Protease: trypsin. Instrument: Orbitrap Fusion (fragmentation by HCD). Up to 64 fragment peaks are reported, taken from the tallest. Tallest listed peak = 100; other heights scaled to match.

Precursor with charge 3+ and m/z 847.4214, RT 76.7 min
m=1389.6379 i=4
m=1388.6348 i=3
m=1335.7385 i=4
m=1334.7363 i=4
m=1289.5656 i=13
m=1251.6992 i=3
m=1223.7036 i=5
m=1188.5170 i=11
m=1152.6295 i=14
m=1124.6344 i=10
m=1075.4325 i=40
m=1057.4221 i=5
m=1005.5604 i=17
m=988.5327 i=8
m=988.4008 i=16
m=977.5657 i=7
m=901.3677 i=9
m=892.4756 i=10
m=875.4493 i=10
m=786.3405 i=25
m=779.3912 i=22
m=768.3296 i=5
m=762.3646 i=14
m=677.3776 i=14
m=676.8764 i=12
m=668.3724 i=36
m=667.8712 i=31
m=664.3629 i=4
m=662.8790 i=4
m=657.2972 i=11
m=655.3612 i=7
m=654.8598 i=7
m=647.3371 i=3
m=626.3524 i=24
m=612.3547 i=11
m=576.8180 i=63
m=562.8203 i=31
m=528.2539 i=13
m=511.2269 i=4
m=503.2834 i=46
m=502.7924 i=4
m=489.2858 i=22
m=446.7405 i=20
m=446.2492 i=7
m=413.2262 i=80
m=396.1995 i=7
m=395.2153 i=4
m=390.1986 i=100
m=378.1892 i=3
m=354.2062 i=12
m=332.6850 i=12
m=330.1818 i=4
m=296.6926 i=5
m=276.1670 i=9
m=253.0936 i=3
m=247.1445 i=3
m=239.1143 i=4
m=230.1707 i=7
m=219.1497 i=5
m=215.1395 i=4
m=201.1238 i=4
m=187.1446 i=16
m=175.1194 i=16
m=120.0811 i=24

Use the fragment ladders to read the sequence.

Precursor at m/z 847.4214 and 3+, hence neutral mass 2539.242 Da.

y series, read from the C-terminus, beginning at water plus a proton (19.018):
y1 175.1194: +156.1016 = R
y2 276.1670: +101.0476 = T
y3 413.2262: +137.0592 = H
y4 528.2539: +115.0277 = D
y5 657.2972: +129.0433 = E
y6 786.3405: +129.0433 = E
y7 901.3677: +115.0272 = D
y8 988.4008: +87.0331 = S
y9 1075.4325: +87.0317 = S
y10 1188.5170: +113.0845 = L/I
y11 1289.5656: +101.0486 = T
y12 1388.6348: +99.0692 = V
Last y ion to whole peptide (MH+): 1151.61 = an open gap

Take a proton (1.007) as the start and read the b series from the N-terminus:
b ion 664.3629: +663.3556 = an open gap
b ion 779.3912: +115.0283 = D
b ion 892.4756: +113.0844 = L/I
b ion 1005.5604: +113.0848 = L/I
b ion 1152.6295: +147.0691 = F
b ion 1251.6992: +99.0697 = V

From these steps alone: <gap 663.3556>DLLFVTLSSDEEDHTR. Read L as L or I.

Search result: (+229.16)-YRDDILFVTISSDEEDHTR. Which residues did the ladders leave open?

The gap of 663.3556 is (+229.16)-YRD, calculated 663.354.
Peptide mass: 2539.239 Da (calculated).

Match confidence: 99%
Ion assignments:
y1: 175.1194
y2: 276.1670
y3: 413.2262
y4: 528.2539
y5: 657.2972
y6: 786.3405
y7: 901.3677
y8: 988.4008
y9: 1075.4325
y10: 1188.5170
y11: 1289.5656
y12: 1388.6348
b3: 664.3629
b3^2: 332.6850
b4: 779.3912
b4^2: 390.1986
b5: 892.4756
b5^2: 446.7405
b6: 1005.5604
b6^2: 503.2834
b7: 1152.6295
b7^2: 576.8180
b8: 1251.6992
b8^2: 626.3524
b9^2: 676.8764
y3-H2O: 395.2153
y3-NH3: 396.1995
y4-NH3: 511.2269
y6-H2O: 768.3296
y9-H2O: 1057.4221
b3-NH3: 647.3371
b4-NH3: 762.3646
b5-NH3: 875.4493
b6-NH3: 988.5327
b9-H2O: 1334.7363
b9-H2O^2: 667.8712
a6: 977.5657
a7: 1124.6344
a8: 1223.7036
TI-CO internal: 187.1446
VT internal: 201.1238
TI internal: 215.1395
FV-CO internal: 219.1497
HT internal: 239.1143
FV internal: 247.1445
DH internal: 253.0936
imm. F: 120.0811
cleaved tag: 230.1707
b9-H2O^2 isotope: 668.3724
b9^2 isotope: 677.3776
b9-H2O isotope: 1335.7385
y12 isotope: 1389.6379